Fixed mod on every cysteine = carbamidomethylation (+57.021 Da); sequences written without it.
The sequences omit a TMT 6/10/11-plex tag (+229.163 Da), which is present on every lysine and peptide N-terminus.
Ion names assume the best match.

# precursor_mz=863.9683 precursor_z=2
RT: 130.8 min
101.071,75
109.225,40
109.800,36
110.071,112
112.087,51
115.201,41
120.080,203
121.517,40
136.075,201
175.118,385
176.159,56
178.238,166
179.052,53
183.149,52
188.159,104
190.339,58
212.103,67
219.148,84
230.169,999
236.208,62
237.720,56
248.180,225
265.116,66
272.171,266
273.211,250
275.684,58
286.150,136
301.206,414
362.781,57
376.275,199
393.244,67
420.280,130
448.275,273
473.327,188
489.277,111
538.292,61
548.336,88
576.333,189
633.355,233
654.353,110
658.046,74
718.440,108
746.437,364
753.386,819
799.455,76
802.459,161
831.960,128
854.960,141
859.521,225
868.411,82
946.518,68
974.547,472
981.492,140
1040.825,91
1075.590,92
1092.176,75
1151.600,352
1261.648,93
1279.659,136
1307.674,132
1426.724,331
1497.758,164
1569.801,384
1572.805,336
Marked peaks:
immonium Q: 101.071
immonium R-NH3: 112.087
immonium F: 120.080
immonium Y: 136.075
y1: 175.118
whole tag: 230.169
internal-TY: 265.116
a1: 273.211
y2-NH3: 286.150
b1: 301.206
a2: 420.280
b2: 448.275
y4: 489.277
a3: 548.336
b3: 576.333
b4: 633.355
a5: 718.440
b5: 746.437
y6: 753.386
parent-H2O²⁺: 854.960
b6: 859.521
y7: 868.411
b7: 974.547
y8: 981.492
b8: 1075.590
y10: 1151.600
y11-H2O: 1261.648
y11: 1279.659
b10-H2O: 1307.674
y12: 1426.724
Call: AFQGLLDTYSVQR
Match confidence: 0.99
Modified residues: only the fixed ones
Elemental formula: C75[13C]4H124N19[15N]O23
Monoisotopic mass: 1725.9253 Da
Error: -1.9 ppm
Matched intensity: 66%
Species: Felis catus
Order taken from the database: S10-Q12

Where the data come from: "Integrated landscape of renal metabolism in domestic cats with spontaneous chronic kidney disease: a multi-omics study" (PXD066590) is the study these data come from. Organism of origin: Felis catus. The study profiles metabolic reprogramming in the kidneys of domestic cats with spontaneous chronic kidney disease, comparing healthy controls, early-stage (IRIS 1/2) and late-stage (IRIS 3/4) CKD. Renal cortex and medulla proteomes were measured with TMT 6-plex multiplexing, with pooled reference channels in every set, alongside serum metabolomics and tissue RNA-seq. Conditions of this sample: material: kidney cortex. Proteolysis was carried out with trypsin. The peptides were measured on Orbitrap Fusion Lumos.